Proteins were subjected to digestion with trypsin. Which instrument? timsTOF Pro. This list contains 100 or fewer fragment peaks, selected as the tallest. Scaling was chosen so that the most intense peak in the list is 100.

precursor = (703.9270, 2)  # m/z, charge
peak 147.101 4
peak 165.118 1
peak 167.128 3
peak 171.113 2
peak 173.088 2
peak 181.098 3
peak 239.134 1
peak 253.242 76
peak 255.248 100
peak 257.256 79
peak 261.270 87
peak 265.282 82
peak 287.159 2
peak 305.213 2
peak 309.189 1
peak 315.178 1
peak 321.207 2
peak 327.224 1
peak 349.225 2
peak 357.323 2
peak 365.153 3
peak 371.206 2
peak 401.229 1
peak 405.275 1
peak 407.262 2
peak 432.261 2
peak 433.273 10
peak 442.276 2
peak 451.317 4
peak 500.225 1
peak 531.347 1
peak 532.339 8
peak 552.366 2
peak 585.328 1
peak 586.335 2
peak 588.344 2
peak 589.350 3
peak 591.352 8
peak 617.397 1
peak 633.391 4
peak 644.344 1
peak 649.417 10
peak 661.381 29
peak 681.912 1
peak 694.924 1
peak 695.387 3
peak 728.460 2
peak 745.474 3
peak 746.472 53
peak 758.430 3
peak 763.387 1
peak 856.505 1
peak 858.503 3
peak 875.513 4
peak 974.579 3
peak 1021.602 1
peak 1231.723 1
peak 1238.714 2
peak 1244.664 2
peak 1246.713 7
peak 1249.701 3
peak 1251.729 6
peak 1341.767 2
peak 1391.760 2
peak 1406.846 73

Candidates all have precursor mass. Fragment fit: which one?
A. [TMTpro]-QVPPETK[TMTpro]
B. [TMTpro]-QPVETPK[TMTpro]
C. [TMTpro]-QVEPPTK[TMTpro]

Answer C: [TMTpro]-QVEPPTK[TMTpro]. Compare the matched b and y ions: 6 for A, 5 for B and 10 for C.

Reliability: 0.99
What each peak is:
| m/z | ion |
|---|---|
| 305.213 | tag ion |
| 405.275 | a1 |
| 433.273 | b1 |
| 451.317 | y1 |
| 532.339 | b2 |
| 552.366 | y2 |
| 633.391 | a3 |
| 649.417 | y3 |
| 661.381 | b3 |
| 694.924 | precursor-H2O^2 |
| 728.460 | y4-H2O |
| 746.472 | y4 |
| 758.430 | b4 |
| 875.513 | y5 |
| 974.579 | y6 |
| 1406.846 | precursor |